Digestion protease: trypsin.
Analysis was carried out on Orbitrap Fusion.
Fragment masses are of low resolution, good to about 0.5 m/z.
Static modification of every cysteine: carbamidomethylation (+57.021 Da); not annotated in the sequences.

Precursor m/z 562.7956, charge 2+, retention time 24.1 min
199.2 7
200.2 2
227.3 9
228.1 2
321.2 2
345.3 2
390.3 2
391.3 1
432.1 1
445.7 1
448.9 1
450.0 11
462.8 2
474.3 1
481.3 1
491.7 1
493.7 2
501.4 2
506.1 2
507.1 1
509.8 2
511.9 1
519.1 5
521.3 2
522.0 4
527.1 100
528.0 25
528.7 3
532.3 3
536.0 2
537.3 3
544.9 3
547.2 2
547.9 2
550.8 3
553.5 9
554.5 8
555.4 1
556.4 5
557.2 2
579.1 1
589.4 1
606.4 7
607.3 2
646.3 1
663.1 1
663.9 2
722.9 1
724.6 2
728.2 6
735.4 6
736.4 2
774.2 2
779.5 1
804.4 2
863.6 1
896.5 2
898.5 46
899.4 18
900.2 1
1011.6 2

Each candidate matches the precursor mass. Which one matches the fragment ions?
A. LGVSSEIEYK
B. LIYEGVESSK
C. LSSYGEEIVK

Result: B, LIYEGVESSK.

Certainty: 99%
Matched peaks: {"a2": 199.2, "b2": 227.3, "y3": 321.2, "b3": 390.3, "y8 2+": 450.0, "y5-NH3": 532.3, "precursor-H2O 2+": 553.5, "y6": 606.4, "y6 M+1": 607.3, "y7": 735.4, "y7 M+1": 736.4, "b7": 804.4, "y8": 898.5, "y8 M+1": 899.4}